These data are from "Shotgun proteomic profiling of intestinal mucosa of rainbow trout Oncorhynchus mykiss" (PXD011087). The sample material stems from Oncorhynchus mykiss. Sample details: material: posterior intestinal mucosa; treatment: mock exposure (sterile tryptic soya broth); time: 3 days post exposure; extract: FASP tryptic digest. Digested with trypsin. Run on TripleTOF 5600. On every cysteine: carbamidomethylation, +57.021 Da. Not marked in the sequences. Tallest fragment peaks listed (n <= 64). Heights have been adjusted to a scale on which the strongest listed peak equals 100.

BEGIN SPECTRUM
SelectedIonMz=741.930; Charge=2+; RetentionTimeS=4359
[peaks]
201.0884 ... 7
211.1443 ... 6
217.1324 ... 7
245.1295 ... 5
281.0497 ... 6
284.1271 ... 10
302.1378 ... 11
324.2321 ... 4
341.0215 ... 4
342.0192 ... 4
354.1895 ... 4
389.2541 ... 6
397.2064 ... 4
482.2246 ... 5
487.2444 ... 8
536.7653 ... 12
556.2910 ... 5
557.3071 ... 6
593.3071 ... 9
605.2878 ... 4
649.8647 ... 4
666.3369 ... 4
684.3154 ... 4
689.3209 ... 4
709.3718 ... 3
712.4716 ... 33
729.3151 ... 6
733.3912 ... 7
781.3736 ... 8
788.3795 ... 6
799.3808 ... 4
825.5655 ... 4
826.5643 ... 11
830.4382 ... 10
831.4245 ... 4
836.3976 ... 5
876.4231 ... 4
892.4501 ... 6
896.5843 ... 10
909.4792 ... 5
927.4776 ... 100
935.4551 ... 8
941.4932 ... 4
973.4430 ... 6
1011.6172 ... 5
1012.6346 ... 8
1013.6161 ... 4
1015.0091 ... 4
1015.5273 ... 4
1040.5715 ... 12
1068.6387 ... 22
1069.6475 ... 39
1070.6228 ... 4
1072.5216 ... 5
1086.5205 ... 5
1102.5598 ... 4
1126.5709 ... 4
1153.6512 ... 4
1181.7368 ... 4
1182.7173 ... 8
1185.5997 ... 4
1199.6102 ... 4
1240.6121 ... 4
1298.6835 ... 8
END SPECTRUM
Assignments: 389.25 (y3 +ITR), 712.47 (y6 +PLI), 825.57 (y7 +L), 896.58 (y8 +A), 1011.62 (y9 +D), 1068.64 (y10 +G), 1181.74 (y11 +L), 201.09 (b2 +AE), 302.14 (b3 +T), 284.13 (b3-H2O), 397.21 (b4-H2O), 324.23 (int. LPL)
Sequence: AETLGDALPLIITR - 0.99
PTMs: none; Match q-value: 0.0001; Order not fixed by the main ion series: A1-E2, P9-I11, I12-R14